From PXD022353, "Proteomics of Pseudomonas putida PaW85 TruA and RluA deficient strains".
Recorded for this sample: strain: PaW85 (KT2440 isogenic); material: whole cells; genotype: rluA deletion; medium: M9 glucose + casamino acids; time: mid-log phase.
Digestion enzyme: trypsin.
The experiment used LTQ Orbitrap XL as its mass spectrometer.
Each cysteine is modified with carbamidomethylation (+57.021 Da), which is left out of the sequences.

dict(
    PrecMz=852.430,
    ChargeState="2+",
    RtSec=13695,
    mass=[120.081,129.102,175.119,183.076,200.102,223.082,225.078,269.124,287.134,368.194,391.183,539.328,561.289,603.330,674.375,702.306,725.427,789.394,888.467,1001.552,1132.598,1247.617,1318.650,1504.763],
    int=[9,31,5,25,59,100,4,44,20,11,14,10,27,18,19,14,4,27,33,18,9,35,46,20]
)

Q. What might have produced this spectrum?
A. {"AQSVADMLVDLGIDEK": "99%"}

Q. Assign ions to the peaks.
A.
  200.102 b2
  1318.650 y12
  269.124 b3-H2O
  1247.617 y11
  888.467 y8
  129.102 y1-H2O
  789.394 y7
  561.289 y5
  183.076 b2-NH3
  287.134 b3
  1504.763 y14
  674.375 y6
  1001.552 y9
  391.183 y3
  368.194 b4-H2O
  1132.598 y10

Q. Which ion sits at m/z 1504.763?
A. That's y14 at m/z 1504.763, in other words the last 14 residues (SVADMLVDLGIDEK), charge 1+.

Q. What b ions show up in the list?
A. b2 and b3.

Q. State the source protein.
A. OmpA family protein (PP_4198, Q88FA0), residues 212 to 227.